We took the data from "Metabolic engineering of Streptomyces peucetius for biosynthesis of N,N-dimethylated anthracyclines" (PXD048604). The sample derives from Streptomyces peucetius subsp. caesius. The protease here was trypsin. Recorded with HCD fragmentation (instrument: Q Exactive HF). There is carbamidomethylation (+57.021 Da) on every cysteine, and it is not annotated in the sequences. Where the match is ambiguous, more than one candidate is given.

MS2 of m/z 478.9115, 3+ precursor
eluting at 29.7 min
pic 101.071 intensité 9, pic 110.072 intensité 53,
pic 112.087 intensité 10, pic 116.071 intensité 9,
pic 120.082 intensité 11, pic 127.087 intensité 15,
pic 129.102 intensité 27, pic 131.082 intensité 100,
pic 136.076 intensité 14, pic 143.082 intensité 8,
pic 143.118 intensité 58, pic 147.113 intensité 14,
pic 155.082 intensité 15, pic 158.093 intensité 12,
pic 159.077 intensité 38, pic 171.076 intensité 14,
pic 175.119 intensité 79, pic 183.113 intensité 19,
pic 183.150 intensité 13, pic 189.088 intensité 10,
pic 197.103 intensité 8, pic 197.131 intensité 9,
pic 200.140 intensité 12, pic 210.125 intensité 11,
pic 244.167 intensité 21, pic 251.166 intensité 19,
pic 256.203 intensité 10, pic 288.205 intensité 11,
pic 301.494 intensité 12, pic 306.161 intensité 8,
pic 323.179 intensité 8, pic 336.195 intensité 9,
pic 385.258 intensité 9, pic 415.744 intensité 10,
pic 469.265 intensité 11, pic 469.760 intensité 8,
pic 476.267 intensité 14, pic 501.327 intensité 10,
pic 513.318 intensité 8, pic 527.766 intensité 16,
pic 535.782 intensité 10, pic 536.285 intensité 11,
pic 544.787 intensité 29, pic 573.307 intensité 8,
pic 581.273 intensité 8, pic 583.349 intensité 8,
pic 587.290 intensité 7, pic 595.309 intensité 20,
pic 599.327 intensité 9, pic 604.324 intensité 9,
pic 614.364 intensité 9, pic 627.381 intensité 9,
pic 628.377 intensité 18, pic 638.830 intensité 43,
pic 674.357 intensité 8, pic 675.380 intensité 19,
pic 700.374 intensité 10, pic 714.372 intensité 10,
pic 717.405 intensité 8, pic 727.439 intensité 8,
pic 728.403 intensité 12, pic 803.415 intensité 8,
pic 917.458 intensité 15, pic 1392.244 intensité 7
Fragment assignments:
  131.08 a2
  175.12 y1
  638.83 y11^2
  159.08 b2
  544.79 y9^2
  595.31 y10^2
  251.17 y4^2
  158.09 y1-NH3
  536.29 y9-NH3^2
  415.74 y7^2
  535.78 y9-H2O^2
  501.33 y4
  112.09 Imm-R-NH3
  700.37 y6-NH3
  599.33 y5-NH3
  674.36 y12^2
  717.41 y6
Candidates:
1. SASTEELTDAVRR - secure
Calculated mass: 1433.7110 Da | Error: +1.1 ppm | Bonds covered: 8 of 12 | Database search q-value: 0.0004 | Taxon: Streptomyces peucetius | Observed mass: 1433.713 Da